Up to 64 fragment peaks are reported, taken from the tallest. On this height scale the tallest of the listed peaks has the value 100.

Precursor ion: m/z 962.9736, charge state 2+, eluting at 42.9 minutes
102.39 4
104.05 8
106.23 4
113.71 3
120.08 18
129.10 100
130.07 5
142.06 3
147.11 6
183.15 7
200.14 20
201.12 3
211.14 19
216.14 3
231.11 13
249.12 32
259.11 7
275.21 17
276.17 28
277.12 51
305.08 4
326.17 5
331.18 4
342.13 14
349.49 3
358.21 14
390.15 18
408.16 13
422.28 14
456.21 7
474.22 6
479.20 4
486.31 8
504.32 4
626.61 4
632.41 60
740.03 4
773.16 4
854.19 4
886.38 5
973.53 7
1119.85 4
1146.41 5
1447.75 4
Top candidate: EFMAKEDTPEDPLFKK
ID confidence: 99%
Alternative assignments: none
Explained intensity: 84% | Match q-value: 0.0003 | Species: Mus musculus
Assignments: 147.11 -> y1, 275.21 -> y2, 422.28 -> y3, 632.41 -> y5, 973.53 -> y8, 277.12 -> b2, 408.16 -> b3, 479.20 -> b4, 129.10 -> y1-H2O, 259.11 -> b2-H2O, 390.15 -> b3-H2O, 249.12 -> a2, 183.15 -> PL-CO internal, 200.14 -> AK internal, 211.14 -> PL internal, 276.17 -> FK internal, 326.17 -> DPL internal, 331.18 -> MAK internal, 342.13 -> PED internal, 358.21 -> PLF internal, 474.22 -> KEDT internal, 486.31 -> PLFK internal, 104.05 -> M immonium, 120.08 -> F immonium

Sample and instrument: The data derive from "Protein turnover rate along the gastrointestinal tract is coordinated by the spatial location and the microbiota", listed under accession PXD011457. The sample was prepared from Mus musculus. Proteolytic enzyme: trypsin. Fragmentation by HCD.